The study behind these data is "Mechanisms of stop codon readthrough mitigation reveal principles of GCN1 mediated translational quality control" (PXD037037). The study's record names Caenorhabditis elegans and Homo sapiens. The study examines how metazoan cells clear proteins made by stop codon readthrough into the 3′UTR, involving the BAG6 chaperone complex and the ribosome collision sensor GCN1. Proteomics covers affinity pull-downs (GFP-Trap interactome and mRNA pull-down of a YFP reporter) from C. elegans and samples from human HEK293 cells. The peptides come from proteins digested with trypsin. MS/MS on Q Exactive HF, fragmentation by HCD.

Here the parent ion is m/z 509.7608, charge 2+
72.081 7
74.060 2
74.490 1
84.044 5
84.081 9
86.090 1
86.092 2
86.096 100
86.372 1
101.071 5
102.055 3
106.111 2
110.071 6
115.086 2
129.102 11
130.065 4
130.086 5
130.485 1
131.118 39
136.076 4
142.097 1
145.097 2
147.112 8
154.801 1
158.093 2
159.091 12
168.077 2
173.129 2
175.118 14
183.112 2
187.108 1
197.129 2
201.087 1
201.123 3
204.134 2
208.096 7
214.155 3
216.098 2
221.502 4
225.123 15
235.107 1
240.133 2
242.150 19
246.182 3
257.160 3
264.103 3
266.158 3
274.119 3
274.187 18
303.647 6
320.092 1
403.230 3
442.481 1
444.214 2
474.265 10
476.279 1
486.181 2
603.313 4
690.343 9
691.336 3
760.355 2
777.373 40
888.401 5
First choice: LQSSEAEVR
Certainty: high, 99%
Chemical formula: C41H71N13O17; Calculated monoisotopic mass: 1017.5091 Da; Intensity explained: 62%; Backbone bonds with an ion: 7 of 8; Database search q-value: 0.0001
Assignments: imm. V at 72.08, imm. E-H2O at 84.04, imm. L/I at 86.10, imm. Q at 101.07, imm. E at 102.06, y1-NH3 at 158.09, y1 at 175.12, EA internal at 201.09, a2 at 214.16, QS internal at 216.10, b2-NH3 at 225.12, b2 at 242.15, y2-NH3 at 257.16, y2 at 274.19, y3 at 403.23, y8-H2O++ at 444.21, y4 at 474.27, y5 at 603.31, y6 at 690.34, y7-NH3 at 760.36, y7 at 777.37, y8-NH3 at 888.40